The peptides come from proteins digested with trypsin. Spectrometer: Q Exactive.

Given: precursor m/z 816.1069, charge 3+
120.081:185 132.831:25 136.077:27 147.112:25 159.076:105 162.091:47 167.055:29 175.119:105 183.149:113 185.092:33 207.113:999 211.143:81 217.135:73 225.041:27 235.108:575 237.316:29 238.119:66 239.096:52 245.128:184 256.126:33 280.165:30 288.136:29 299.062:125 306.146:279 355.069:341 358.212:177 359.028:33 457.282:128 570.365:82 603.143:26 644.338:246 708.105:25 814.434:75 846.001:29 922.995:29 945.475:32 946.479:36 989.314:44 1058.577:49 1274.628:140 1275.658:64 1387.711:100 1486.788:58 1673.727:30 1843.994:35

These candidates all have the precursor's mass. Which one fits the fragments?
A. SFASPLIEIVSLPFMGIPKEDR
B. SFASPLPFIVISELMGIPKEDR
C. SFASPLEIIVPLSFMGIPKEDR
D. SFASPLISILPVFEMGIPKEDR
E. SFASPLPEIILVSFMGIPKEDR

Answer B: SFASPLPFIVISELMGIPKEDR. Compare the matched b and y ions: 7 for A, 11 for B, 7 for C, 7 for D and 7 for E.

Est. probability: 99%
Explained peaks:
207.113: a2
235.108: b2
306.146: b3
644.338: y5
120.081: imm F
245.128: internal-PF
358.212: internal-LPF
1274.628: y11
457.282: internal-PFIV
183.149: internal-PL-CO
159.076: internal-AS
175.119: y1
1387.711: y12
570.365: internal-PFIVI
211.143: internal-PL
814.434: y7
217.135: internal-PF-CO
238.119: internal-ASP-H2O
1486.788: y13
1058.577: y9
946.479: y8 M+1
1843.994: y16
256.126: internal-ASP
185.092: internal-SP
945.475: y8
288.136: b3-H2O